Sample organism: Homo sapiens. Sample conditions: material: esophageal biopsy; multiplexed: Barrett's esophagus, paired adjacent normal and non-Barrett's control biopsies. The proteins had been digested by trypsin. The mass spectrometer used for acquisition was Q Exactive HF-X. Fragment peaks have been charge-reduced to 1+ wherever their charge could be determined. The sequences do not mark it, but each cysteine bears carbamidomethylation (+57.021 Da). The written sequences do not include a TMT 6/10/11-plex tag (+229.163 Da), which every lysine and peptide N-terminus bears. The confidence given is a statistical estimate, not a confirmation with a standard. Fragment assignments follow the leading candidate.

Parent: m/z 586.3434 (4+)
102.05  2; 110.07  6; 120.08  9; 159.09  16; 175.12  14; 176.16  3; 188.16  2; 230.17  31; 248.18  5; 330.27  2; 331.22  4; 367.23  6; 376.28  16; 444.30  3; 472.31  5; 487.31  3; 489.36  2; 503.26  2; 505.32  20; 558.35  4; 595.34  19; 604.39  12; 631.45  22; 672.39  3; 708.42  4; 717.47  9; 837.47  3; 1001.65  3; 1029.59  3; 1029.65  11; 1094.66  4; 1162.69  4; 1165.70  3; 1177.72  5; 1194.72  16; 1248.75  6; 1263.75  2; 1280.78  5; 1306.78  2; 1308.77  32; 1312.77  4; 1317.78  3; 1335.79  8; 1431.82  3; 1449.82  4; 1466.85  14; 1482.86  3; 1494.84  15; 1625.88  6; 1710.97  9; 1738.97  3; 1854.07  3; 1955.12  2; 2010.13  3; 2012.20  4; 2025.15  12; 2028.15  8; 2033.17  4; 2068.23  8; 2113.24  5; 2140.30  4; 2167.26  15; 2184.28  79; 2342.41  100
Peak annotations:
- 376.28: y1+
- 505.32: y2+
- 604.39: y3+
- 717.47: y4+
- 367.23: b1+
- 595.34: b3+
- 708.42: b4+
- 837.47: b5+
- 1194.72: b6+
- 1308.77: b7+
- 1494.84: b8+
- 1625.88: b9+
- 1738.97: b10+
- 487.31: y2-H2O+
- 1280.78: a7+
- 1466.85: a8+
- 1710.97: a10+
- 102.05: imm(E)
- 110.07: imm(H)
- 159.09: imm(W)
- 230.17: cleaved tag
Rank 1: HLDLEKNWMLVEK
ID confidence: 0.99
Other candidates: none in contention
Chemical formula: C99[13C]12H179N22[15N]3O27S
Calculated mass: 2341.3437 Da
Mass error: +0.4 ppm
Cleavages seen: 11 of 12
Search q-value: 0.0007
Protein's organism: Homo sapiens